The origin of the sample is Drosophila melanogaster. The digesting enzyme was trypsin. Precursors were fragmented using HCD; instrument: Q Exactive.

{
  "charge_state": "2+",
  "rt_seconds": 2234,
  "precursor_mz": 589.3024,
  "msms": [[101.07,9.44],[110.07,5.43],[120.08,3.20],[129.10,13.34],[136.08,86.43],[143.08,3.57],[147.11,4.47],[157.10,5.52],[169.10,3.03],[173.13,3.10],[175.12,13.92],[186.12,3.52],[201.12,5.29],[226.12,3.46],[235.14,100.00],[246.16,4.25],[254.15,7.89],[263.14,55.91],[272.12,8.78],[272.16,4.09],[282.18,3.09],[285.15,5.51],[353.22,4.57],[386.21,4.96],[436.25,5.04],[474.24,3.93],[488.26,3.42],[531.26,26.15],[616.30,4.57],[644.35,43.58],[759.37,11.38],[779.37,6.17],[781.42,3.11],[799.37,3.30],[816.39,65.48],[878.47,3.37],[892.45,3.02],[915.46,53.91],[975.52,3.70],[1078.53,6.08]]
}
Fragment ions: 175.12 = y(1) +R; 246.16 = y(2) +A; 474.24 = y(4) +NN; 531.26 = y(5) +G; 644.35 = y(6) +L; 759.37 = y(7) +D; 816.39 = y(8) +G; 915.46 = y(9) +V; 1078.53 = y(10) +Y; 263.14 = b(2) +VY; 799.37 = y(8)-17; 235.14 = a(2); 129.10 = int(VG-28); 157.10 = int(VG); 272.12 = int(VGD); 285.15 = int(LGN); 136.08 = immonium Y
Rank 1: VYVGDLGNNAR - confident, 99%
Chemical formula: C50H80N16O17 | Mass error: +1.3 ppm | Bonds covered: 9 of 10 | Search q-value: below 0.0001 | Organism: Drosophila melanogaster | Order not shown by the fragments: none